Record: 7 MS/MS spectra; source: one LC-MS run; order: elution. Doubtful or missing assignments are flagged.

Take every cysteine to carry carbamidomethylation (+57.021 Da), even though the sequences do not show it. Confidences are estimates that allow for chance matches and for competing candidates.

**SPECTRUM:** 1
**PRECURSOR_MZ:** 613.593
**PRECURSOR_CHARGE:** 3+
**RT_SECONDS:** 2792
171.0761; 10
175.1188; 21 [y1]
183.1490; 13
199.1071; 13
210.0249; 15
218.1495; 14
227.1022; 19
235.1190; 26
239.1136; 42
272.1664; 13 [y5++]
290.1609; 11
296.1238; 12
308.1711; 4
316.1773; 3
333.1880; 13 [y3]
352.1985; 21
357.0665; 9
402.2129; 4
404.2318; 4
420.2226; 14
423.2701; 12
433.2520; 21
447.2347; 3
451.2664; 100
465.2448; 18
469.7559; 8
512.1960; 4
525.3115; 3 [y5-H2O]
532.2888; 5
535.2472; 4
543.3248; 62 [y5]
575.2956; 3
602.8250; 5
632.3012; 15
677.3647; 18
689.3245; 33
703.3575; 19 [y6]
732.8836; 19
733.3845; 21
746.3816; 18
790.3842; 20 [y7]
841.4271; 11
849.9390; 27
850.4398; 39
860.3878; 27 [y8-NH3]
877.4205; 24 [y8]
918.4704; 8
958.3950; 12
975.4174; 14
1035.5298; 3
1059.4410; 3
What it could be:
- GSENADEQMSSCPLSAR (prob. 90%)
Formula: C70H115N23O31S2
Protein's organism: Salmo salar
Order not fixed by the main ion series: G1-M9, P13-L14, S15-A16

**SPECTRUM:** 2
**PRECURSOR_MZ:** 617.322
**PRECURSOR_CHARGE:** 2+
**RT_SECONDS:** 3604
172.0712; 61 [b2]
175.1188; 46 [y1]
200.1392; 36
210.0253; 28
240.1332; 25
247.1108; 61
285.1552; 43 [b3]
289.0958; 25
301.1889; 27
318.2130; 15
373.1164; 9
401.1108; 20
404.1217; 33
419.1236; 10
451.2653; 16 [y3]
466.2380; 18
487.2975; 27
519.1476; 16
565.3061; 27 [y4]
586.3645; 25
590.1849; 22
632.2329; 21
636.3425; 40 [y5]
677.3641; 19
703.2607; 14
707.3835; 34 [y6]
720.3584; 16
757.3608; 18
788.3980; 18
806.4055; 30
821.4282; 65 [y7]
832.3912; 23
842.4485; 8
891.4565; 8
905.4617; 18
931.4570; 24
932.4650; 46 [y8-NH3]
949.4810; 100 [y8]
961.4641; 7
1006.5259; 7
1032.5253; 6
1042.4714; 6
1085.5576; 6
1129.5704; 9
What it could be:
- NGIQNAANYLR (prob. 99%)
Formula: C52H84N18O17
Protein's organism: Salmo salar
Order not fixed by the main ion series: N1-G2, Y9-L10

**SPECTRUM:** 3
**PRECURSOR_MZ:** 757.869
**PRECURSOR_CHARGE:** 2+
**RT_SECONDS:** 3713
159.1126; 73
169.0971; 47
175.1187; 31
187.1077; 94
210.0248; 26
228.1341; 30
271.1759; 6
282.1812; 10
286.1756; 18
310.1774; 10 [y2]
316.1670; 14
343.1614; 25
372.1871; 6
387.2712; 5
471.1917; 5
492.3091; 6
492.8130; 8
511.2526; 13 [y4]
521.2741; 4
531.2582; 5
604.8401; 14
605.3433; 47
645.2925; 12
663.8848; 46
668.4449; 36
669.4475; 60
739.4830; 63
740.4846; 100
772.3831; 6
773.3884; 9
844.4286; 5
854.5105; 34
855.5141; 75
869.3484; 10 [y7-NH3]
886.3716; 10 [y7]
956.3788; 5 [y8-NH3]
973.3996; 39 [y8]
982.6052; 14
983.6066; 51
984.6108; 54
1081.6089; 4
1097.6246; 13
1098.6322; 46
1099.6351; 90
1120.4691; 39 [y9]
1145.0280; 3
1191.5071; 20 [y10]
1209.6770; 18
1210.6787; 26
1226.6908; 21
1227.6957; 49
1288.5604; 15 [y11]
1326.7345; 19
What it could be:
- ILPAFSQSCSNYK (prob. 90%)
Formula: C67H103N17O21S
Order not fixed by the main ion series: Q7-C9, S10-N11, Y12-K13

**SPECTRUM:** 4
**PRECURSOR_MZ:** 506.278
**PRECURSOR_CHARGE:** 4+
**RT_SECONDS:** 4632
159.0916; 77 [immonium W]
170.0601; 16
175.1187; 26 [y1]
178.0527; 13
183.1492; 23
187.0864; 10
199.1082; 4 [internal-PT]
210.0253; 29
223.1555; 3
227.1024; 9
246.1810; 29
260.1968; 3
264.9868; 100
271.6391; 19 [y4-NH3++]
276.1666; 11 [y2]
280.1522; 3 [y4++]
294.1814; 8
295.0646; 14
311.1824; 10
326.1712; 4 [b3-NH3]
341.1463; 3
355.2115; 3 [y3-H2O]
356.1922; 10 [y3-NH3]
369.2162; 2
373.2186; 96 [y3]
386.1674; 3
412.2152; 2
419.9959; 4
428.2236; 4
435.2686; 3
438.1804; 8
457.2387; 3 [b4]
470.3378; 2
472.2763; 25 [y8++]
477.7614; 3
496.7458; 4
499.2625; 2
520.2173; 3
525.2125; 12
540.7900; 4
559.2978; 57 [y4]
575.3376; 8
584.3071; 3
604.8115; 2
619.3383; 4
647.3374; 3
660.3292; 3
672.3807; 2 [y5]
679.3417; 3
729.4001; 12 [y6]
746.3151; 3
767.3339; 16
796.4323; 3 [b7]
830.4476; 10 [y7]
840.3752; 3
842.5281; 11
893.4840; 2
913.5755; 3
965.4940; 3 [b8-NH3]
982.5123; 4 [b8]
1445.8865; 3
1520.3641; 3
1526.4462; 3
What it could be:
- VKDNPNKWPITGIWPTR (prob. 99%)
Formula: C94H144N26O24
Protein's organism: Salmo salar
Order not fixed by the main ion series: V1-N4, P5-K7

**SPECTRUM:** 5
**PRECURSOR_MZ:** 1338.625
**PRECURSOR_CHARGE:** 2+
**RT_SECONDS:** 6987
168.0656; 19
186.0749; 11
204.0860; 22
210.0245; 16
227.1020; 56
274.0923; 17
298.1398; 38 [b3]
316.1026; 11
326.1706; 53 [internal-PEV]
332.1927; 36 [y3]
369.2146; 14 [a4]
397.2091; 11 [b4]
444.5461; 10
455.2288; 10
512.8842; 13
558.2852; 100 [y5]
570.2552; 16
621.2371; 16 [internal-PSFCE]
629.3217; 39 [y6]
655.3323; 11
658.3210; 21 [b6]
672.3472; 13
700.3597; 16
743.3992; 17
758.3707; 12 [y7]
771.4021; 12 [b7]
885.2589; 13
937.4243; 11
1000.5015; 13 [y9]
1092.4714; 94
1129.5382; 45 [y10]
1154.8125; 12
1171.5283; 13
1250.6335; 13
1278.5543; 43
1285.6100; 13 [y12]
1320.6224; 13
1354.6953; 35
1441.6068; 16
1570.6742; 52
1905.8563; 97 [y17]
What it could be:
- APEVFNLPSFCEGVELEEAPEGQK (prob. 90%)
Formula: C118H178N28O41S
Protein's organism: Salmo salar
Order not fixed by the main ion series: A1-E3, F5-N6, P8-E12, G13-V14, L16-E17, P20-E21, G22-K24

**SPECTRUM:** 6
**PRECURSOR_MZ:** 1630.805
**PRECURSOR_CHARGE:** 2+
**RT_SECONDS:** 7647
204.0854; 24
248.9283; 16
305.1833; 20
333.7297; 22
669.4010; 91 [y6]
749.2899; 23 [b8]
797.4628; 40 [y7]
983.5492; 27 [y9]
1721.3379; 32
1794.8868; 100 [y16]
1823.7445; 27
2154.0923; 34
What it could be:
- DVTSDSGSIFVSGLTPGTEYTYSVQPIINGR (prob. 60%)

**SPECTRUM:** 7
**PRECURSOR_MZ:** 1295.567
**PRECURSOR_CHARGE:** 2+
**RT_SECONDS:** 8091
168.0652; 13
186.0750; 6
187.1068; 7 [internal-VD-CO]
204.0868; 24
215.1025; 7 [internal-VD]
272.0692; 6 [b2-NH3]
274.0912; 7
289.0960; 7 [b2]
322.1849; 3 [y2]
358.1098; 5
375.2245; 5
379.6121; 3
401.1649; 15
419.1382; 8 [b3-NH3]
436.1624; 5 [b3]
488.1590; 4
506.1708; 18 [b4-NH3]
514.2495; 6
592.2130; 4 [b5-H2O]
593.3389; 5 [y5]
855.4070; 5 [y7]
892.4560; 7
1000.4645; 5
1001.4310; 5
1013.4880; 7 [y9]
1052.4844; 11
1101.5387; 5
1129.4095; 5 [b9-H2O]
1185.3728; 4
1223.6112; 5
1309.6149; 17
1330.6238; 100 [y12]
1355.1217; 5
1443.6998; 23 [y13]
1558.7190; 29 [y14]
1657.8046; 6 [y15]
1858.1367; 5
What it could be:
- QCFSSCYVDLPGYSAMMGTLFR (prob. 90%)
Formula: C113H168N28O34S4
Order not fixed by the main ion series: Q1-C2, S4-Y7, P11-Y13, S14-A15, G18-L20, F21-R22

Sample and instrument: Organism(s): Salmo salar. Experimental condition: material: blood plasma. Digest: trypsin. Note that the instrument was Q Exactive.